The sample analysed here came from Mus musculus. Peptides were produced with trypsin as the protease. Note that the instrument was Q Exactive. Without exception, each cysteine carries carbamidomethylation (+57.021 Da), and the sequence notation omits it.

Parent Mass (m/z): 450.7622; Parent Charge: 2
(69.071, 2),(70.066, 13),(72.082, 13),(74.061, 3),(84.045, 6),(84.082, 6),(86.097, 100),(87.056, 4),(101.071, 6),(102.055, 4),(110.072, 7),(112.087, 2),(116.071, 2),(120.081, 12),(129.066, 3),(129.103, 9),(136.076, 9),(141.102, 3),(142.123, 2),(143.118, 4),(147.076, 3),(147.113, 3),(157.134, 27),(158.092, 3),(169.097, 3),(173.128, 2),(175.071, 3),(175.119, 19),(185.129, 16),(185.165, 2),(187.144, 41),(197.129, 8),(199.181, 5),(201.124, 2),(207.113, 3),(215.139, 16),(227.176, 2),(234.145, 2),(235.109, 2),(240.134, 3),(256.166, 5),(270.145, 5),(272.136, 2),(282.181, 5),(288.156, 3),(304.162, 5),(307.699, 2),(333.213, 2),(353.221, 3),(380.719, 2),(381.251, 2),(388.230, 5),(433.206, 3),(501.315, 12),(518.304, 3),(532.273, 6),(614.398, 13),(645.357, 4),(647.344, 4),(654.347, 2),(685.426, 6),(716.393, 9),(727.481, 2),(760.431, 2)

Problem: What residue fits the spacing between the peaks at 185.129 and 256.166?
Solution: The spacing comes out at 71.037. That corresponds to alanine (A), residue mass 71.037.

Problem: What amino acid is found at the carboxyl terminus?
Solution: The residue is arginine (R).

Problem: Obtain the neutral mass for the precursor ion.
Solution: By the relation M = (m/z − 1.00728) × 2, M is 899.510 Da.

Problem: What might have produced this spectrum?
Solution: {"ALALVEER": "99%"}

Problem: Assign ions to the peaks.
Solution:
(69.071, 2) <?>,(70.066, 13) <?>,(72.082, 13) <Imm-V>,(74.061, 3) <?>,(84.045, 6) <Imm-E-H2O>,(84.082, 6) <?>,(86.097, 100) <Imm-L/I>,(87.056, 4) <?>,(101.071, 6) <?>,(102.055, 4) <Imm-E>,(110.072, 7) <?>,(112.087, 2) <Imm-R-NH3>,(116.071, 2) <?>,(120.081, 12) <?>,(129.066, 3) <?>,(129.103, 9) <?>,(136.076, 9) <?>,(141.102, 3) <?>,(142.123, 2) <?>,(143.118, 4) <?>,(147.076, 3) <?>,(147.113, 3) <?>,(157.134, 27) <a2>,(158.092, 3) <y1-NH3>,(169.097, 3) <?>,(173.128, 2) <?>,(175.071, 3) <?>,(175.119, 19) <y1>,(185.129, 16) <b2>,(185.165, 2) <?>,(187.144, 41) <?>,(197.129, 8) <?>,(199.181, 5) <?>,(201.124, 2) <?>,(207.113, 3) <?>,(215.139, 16) <?>,(227.176, 2) <?>,(234.145, 2) <?>,(235.109, 2) <?>,(240.134, 3) <?>,(256.166, 5) <b3>,(270.145, 5) <?>,(272.136, 2) <?>,(282.181, 5) <?>,(288.156, 3) <?>,(304.162, 5) <y2>,(307.699, 2) <?>,(333.213, 2) <?>,(353.221, 3) <?>,(380.719, 2) <?>,(381.251, 2) <?>,(388.230, 5) <?>,(433.206, 3) <y3>,(501.315, 12) <?>,(518.304, 3) <?>,(532.273, 6) <y4>,(614.398, 13) <?>,(645.357, 4) <y5>,(647.344, 4) <?>,(654.347, 2) <?>,(685.426, 6) <?>,(716.393, 9) <y6>,(727.481, 2) <?>,(760.431, 2) <?>

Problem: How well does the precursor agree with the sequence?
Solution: The calculated m/z is 450.7611, so the error is +2.5 ppm.

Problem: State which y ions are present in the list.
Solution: y1, y2, y3, y4, y5 and y6.

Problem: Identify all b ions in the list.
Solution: b2 and b3.

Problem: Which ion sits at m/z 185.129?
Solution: m/z 185.129 is identified as b2, representing the first 2 residues (AL), charge 1+.